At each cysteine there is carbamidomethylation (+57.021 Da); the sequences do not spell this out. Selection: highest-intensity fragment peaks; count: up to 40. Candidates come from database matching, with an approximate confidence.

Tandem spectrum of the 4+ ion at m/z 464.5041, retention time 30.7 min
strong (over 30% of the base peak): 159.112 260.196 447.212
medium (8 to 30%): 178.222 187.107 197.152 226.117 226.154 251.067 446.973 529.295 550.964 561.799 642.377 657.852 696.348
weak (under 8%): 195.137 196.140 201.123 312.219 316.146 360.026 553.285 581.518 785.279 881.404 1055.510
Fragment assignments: 260.20 -> y2 +LK | 529.30 -> y5 +GPD | 642.38 -> y6 +L | 657.85 -> y12(2+) | 187.11 -> b2 +SV | 316.15 -> b3 +E | 159.11 -> a2
Top candidate: SVEPKPFDANKLGPDLK, 90%
Mods: none; Elemental formula: C84H135N21O26; Calculated monoisotopic mass: 1853.9887 Da; Share of listed intensity explained: 37%; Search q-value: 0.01; Organism: Mycolicibacterium smegmatis; Order taken from the database: S1-V2, P4-K5, P6-K11, G13-D15, L16-K17

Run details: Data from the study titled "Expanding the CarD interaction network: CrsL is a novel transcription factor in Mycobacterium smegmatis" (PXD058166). The sample was obtained from Mycolicibacterium smegmatis. Protease: trypsin. The instrument in this experiment was Orbitrap Fusion Lumos; ions were fragmented by HCD.